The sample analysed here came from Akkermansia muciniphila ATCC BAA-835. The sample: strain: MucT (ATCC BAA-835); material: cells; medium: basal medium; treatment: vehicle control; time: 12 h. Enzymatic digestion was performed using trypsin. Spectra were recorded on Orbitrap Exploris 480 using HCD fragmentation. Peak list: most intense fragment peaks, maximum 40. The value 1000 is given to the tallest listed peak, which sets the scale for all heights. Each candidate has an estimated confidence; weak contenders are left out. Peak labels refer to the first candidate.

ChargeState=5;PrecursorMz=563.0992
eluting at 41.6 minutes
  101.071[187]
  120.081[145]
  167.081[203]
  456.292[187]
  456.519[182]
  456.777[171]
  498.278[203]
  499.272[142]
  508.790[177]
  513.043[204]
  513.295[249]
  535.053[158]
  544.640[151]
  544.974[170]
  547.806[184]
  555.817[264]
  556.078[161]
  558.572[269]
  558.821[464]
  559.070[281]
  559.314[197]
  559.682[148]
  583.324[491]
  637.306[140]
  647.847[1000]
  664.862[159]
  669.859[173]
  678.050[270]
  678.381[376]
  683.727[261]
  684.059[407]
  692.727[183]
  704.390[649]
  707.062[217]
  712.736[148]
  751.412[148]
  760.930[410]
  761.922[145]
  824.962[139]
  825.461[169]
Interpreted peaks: 498.278 y8++ | 547.806 y9++ +V | 583.324 y10++ +A | 647.847 y11++ +E | 704.390 y12++ +L | 760.930 y13++ +L | 824.962 y14++ +Q | 637.306 b13-H2O++ | 101.071 a1 | 120.081 Imm-F | 825.461 y14++ isotope
Peptide call: QMETAGGKGGFVQLLEAVHEVEGIRR
Assignment confidence: very likely, 90%
Modified residues: none
Precursor error: +3.5 ppm
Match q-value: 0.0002
Protein: tRNA-2-methylthio-N(6)-dimethylallyladenosine synthase (miaB, B2UQE7)
Residues: 222-247
Observed mass: 2810.460 Da
Residues whose order the peaks leave open: Q1-V12, H19-R26